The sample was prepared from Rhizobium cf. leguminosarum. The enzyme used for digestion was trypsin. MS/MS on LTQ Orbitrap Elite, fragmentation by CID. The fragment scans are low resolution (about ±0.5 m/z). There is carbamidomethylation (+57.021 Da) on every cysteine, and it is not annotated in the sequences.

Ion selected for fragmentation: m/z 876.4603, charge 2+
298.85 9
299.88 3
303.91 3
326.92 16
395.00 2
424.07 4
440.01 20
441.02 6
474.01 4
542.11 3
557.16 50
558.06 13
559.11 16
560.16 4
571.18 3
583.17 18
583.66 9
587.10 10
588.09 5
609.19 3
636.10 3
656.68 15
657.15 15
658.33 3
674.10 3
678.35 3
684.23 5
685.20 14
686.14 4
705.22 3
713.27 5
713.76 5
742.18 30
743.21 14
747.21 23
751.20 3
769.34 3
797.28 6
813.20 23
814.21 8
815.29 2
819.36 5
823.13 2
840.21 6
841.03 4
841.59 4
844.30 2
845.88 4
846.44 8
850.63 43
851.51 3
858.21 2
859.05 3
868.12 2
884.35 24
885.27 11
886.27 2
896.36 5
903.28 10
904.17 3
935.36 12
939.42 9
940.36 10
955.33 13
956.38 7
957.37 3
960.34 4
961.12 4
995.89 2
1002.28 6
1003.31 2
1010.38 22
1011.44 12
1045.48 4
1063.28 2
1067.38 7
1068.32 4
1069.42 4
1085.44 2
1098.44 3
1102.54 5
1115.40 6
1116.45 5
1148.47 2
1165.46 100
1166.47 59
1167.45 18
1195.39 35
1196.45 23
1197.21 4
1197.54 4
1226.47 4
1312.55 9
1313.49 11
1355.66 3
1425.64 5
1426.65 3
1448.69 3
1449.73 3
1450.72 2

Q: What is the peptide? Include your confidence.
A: YYLFPLAAAGQPGVER
Posterior probability: 99%

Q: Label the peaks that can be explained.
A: y12 (1165.46); y12 13C (1166.47); y5 (557.16); b11 (1195.39); y7 (742.18); y9 (884.35); y8 (813.20); b11 13C (1196.45); b9 (1010.38); b3 (440.01); y12²⁺ (583.17); b2 (326.92); a4 (559.11); y13²⁺ (656.68); y7 13C (743.21); y6 (685.20); y10 (955.33); y5 13C (558.06); b9 13C (1011.44); y9 13C (885.27); b4 (587.10); y13 (1312.55); b8 (939.42); a2 (298.85); y8 13C (814.21); y10 13C (956.38); b10 (1067.38); b3 13C (441.02); b6 (797.28); y14 (1425.64); b4 13C (588.09); y14²⁺ (713.27); b5 (684.23); y6 13C (686.14); b10 13C (1068.32); y2 (303.91); y14 13C (1426.65); b14 (1448.69); b14 13C (1449.73); a6 (769.34); y12-NH3 (1148.47)